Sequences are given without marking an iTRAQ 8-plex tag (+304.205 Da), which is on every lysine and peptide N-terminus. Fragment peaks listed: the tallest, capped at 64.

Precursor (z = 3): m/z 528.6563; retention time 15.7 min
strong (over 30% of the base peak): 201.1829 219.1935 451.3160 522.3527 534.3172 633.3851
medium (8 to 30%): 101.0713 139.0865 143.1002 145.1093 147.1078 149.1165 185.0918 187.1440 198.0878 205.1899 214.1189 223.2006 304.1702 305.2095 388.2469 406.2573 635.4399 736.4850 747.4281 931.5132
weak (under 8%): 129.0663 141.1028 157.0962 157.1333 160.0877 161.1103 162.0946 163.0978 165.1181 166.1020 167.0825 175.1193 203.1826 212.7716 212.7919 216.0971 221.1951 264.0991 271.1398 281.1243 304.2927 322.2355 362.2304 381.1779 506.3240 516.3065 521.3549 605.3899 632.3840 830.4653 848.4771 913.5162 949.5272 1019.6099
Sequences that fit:
1) TQVNTTIAK - 99%
Theoretical neutral mass: 1582.9504 Da
Precursor mass error: -2.1 ppm
Backbone bonds with an ion: 8 of 8
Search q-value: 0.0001
Protein: Reticulon (A0A3Q1F034)
Residues: 918-926
Species: Acanthochromis polyacanthus
Measured neutral mass: 1582.947 Da
Fragment assignments:
- y_2, 522.35
- b_2, 534.32
- y_1, 451.32
- b_3, 633.39
- y_3, 635.44
- b_4, 747.43
- b_1, 406.26
- b_6-H2O, 931.51
- int(NT-H2O), 198.09
- whole tag, 305.21
- immonium Q, 101.07
- y_4, 736.49
- int(VN), 214.12
- b_2-H2O, 516.31
- b_5-H2O, 830.47
- int(NT), 216.10
- a_3, 605.39
- b_6, 949.53
- a_2, 506.32
- b_5, 848.48

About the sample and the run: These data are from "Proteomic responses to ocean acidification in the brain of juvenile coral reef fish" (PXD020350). In terms of species, the sample is from Acanthochromis polyacanthus. The sample: material: whole brain; time: juvenile, 5 weeks old; extract: protein, tryptic peptides, SCX fractionated; mixed channels: control and elevated CO2 (short-term, long-term, inter-generational) for sensitive and tolerant parental phenotypes. The proteins were cleaved with trypsin. Spectrometer: Q Exactive HF.